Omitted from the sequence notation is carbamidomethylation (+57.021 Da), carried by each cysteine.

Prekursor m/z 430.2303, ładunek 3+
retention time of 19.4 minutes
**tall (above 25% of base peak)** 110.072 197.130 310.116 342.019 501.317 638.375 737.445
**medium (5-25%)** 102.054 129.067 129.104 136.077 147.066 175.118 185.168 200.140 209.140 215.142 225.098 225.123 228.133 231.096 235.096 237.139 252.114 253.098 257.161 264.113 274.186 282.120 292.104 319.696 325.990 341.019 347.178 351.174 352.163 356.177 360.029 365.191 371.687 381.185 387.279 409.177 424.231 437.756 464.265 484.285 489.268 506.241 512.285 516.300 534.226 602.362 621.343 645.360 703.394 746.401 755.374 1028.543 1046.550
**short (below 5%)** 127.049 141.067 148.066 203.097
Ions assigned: a1 = 102.054, imm H = 110.072, y1 = 175.118, internal NL-CO = 200.140, a2 = 215.142, b2-H2O = 225.123, internal NL = 228.133, y2-NH3 = 257.161, y2 = 274.186, internal GDH = 310.116, y5++ = 319.696, internal DHV = 352.163, internal HNL = 365.191, p-H2O+++ = 424.231, y7++ = 437.756, internal VHNL = 464.265, y4-NH3 = 484.285, y4 = 501.317, b5-H2O = 534.226, y5-NH3 = 621.343, y5 = 638.375, y6 = 737.445, y9-H2O = 1028.543, y9 = 1046.550
Likeliest peptide: ELGDHVHNLVR, probability 99%
Modifications: none; Calculated mass: 1287.6684 Da; Precursor error: +0.5 ppm; Backbone bonds with an ion: 7 of 10; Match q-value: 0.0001; Precursor neutral mass: 1287.669 Da

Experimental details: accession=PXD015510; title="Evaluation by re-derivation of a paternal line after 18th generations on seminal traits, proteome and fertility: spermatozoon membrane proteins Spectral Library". This one is from Oryctolagus cuniculus cuniculus. The study asks whether 18 generations of selection for daily growth in a paternal rabbit line changed seminal traits, seminal plasma and sperm proteome, and fertility, comparing two groups re-derived from vitrified embryos. This dataset is the spectral library for spermatozoon membrane proteins, built from a pool of all membrane samples. Recorded for this sample: strain: paternal line R; material: spermatozoa. Proteins were cut into peptides with trypsin. These spectra were measured on TripleTOF 5600.